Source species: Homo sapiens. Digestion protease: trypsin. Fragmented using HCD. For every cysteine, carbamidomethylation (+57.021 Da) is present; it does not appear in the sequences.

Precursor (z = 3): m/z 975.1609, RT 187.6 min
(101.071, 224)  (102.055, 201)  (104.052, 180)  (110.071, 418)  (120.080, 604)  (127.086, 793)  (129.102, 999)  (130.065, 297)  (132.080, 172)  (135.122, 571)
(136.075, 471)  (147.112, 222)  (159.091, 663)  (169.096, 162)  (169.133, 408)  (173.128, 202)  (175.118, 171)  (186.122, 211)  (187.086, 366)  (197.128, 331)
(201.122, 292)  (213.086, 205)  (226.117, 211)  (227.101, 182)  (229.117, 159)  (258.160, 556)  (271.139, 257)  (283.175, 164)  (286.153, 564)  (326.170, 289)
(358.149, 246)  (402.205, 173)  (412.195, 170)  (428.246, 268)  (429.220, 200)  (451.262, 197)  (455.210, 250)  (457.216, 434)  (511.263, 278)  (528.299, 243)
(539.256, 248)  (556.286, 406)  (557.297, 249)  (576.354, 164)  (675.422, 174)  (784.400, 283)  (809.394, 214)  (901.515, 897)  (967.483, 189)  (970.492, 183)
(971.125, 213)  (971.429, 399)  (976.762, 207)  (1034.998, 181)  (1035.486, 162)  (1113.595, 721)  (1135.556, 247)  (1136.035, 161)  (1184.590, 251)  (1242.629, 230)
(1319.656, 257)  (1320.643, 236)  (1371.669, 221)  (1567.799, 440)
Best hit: VWGNVVTVEWADPVEEPDPEVMAKVK [99%]
Elemental formula: C133H203N31O41S; Theoretical neutral mass: 2922.4473 Da; Precursor error: +4.6 ppm; Intensity explained: 51%; Neutral mass: 2922.461 Da; Residues whose order the peaks leave open: V1-W2, G3-N4, V6-V8, E9-D12, P13-V14, P17-D18, P19-E20, M22-V25
Assignments:
(101.071, 224)(?)  (102.055, 201)(immonium E)  (104.052, 180)(immonium M)  (110.071, 418)(?)  (120.080, 604)(?)  (127.086, 793)(?)  (129.102, 999)(y1-18)  (130.065, 297)(?)  (132.080, 172)(?)  (135.122, 571)(?)
(136.075, 471)(?)  (147.112, 222)(y1)  (159.091, 663)(immonium W)  (169.096, 162)(?)  (169.133, 408)(?)  (173.128, 202)(?)  (175.118, 171)(?)  (186.122, 211)(?)  (187.086, 366)(?)  (197.128, 331)(?)
(201.122, 292)(?)  (213.086, 205)(?)  (226.117, 211)(?)  (227.101, 182)(?)  (229.117, 159)(?)  (258.160, 556)(a2)  (271.139, 257)(internal-GNV)  (283.175, 164)(?)  (286.153, 564)(b2)  (326.170, 289)(internal-PVE)
(358.149, 246)(internal-WGN)  (402.205, 173)(?)  (412.195, 170)(?)  (428.246, 268)(?)  (429.220, 200)(a4)  (451.262, 197)(y8(2+))  (455.210, 250)(internal-PVEE)  (457.216, 434)(b4)  (511.263, 278)(?)  (528.299, 243)(?)
(539.256, 248)(b5-17)  (556.286, 406)(b5)  (557.297, 249)(y10(2+))  (576.354, 164)(y5)  (675.422, 174)(y6)  (784.400, 283)(y14(2+))  (809.394, 214)(?)  (901.515, 897)(y8)  (967.483, 189)(b9-17)  (970.492, 183)(?)
(971.125, 213)(?)  (971.429, 399)(?)  (976.762, 207)(?)  (1034.998, 181)(y18(2+))  (1035.486, 162)(?)  (1113.595, 721)(y10)  (1135.556, 247)(?)  (1136.035, 161)(?)  (1184.590, 251)(y21(2+))  (1242.629, 230)(y11)
(1319.656, 257)(y24(2+))  (1320.643, 236)(?)  (1371.669, 221)(y12)  (1567.799, 440)(y14)